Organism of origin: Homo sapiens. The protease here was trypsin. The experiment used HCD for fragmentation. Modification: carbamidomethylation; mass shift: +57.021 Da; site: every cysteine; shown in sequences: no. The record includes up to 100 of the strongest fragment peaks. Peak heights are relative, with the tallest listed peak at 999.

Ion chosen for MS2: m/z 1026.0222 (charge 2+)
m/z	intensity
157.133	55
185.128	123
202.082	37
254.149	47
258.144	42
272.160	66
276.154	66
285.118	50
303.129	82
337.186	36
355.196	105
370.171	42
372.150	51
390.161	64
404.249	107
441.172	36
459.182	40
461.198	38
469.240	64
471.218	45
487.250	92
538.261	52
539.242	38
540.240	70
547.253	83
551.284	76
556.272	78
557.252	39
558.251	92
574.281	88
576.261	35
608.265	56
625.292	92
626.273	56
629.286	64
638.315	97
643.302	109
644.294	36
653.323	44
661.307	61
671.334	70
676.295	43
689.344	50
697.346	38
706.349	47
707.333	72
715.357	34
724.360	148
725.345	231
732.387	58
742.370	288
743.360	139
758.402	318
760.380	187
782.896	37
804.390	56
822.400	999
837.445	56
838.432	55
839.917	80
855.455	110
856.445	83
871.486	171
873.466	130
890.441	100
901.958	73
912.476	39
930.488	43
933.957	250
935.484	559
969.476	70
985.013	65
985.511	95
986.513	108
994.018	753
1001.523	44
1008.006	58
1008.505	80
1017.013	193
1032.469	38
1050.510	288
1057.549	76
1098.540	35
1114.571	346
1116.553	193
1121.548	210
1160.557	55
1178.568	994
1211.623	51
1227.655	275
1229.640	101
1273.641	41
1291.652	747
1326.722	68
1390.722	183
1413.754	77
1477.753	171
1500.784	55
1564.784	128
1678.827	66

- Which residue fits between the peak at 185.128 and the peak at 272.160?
  Here the gap is 87.032, a match for serine (S) with its residue mass of 87.032.

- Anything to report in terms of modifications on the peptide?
  Yes, specifically oxidation on M17.

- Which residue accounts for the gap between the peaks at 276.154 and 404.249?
  Delta = 128.095; match: lysine (K) (residue mass 128.095).

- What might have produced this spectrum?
  LASTNSSVLGADLPSSM(ox)KEK
Confidence: 99%
Alternative assignments: none

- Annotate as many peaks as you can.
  {"157.133": "a2", "185.128": "b2", "202.082": "NS internal", "254.149": "b3-H2O", "258.144": "y2-H2O", "272.160": "b3", "276.154": "y2", "285.118": "STN-H2O internal", "303.129": "STN internal", "355.196": "b4-H2O", "390.161": "STNS internal", "404.249": "y3", "469.240": "b5-H2O", "487.250": "b5", "547.253": "PSSM(ox)K internal", "551.284": "y4", "556.272": "b6-H2O", "557.252": "b6-NH3", "574.281": "b6", "638.315": "y5", "643.302": "b7-H2O", "661.307": "b7", "676.295": "PSSM(ox)KE internal", "707.333": "y6-H2O", "725.345": "y6", "732.387": "a8", "742.370": "b8-H2O", "743.360": "b8-NH3", "758.402": "y7-CH4SO", "760.380": "b8", "782.896": "y15++", "804.390": "y7-H2O", "822.400": "y7", "839.917": "y16++", "855.455": "b9-H2O", "856.445": "b9-NH3", "871.486": "y8-CH4SO", "873.466": "b9", "890.441": "y17++", "901.958": "y18-CH4SO++", "912.476": "b10-H2O", "930.488": "b10", "933.957": "y18++", "935.484": "y8", "969.476": "y19++", "986.513": "y9-CH4SO", "994.018": "precursor-CH4SO++", "1001.523": "b11", "1017.013": "precursor-H2O++", "1050.510": "y9", "1057.549": "y10-CH4SO", "1098.540": "b12-H2O", "1114.571": "y11-CH4SO", "1116.553": "b12", "1121.548": "y10", "1160.557": "y11-H2O", "1178.568": "y11", "1211.623": "b13-H2O", "1227.655": "y12-CH4SO", "1229.640": "b13", "1273.641": "y12-H2O", "1291.652": "y12", "1326.722": "y13-CH4SO", "1390.722": "y13", "1413.754": "y14-CH4SO", "1477.753": "y14", "1500.784": "y15-CH4SO", "1564.784": "y15", "1678.827": "y16"}

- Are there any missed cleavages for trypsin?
  Yes: after K18 (1 in all).